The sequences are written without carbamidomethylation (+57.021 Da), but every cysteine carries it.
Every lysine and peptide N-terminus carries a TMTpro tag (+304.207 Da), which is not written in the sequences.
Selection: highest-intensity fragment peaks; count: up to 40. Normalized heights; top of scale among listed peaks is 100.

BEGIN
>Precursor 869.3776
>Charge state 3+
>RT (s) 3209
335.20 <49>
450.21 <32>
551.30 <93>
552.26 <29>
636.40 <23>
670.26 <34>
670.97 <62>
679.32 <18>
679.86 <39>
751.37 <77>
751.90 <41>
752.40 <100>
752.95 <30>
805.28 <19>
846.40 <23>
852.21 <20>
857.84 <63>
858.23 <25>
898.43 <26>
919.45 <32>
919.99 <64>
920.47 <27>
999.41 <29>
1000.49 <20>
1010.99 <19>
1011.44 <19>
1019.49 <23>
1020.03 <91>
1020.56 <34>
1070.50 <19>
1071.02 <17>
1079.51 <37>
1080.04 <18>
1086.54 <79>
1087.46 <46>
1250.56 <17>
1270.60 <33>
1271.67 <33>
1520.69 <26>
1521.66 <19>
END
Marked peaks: y2 335.20 | y3 450.21 | y4 551.30 | y4 M+1 552.26 | b9-18^2+ 670.26 | b9^2+ 679.32 | y6 751.37 | b10-18^2+ 751.90 | y13-18^2+ 805.28 | y7 898.43 | b13-18^2+ 919.45 | y8 999.41 | y8 M+1 1000.49 | b15-18^2+ 1019.49 | y9 1086.54 | y9 M+1 1087.46 | b8 1270.60 | b8 M+1 1271.67 | b10 1520.69 | b10 M+1 1521.66
Best candidate: NGQTNCYQSYSTM[Oxidation]SITDCR, probability 0.90
Modifications: oxidation on M13; Molecular formula: C98[13C]7H165N29[15N]2O40S3; Calculated mass: 2605.1168 Da; Backbone bonds with an ion: 9 of 18; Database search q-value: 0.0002; Protein: Ribonuclease pancreatic (RNASE1, P61823); Location: 93-111; Residues whose order the peaks leave open: N1-Q8, S14-I15, C18-R19

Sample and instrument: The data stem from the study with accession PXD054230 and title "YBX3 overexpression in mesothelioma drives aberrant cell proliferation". The biological source of the sample is Homo sapiens. Sample details: material: cultured cells; extract: OOPS interface (RNA-bound proteins); mixed conditions: mesothelioma patient-derived cell lines 7T, 8T, 13T and healthy primary control cells. Proteins were digested with trypsin. Instrument used: Orbitrap Fusion Lumos. Fragmentation used: CID. Fragment masses are of low resolution, good to about 0.5 m/z.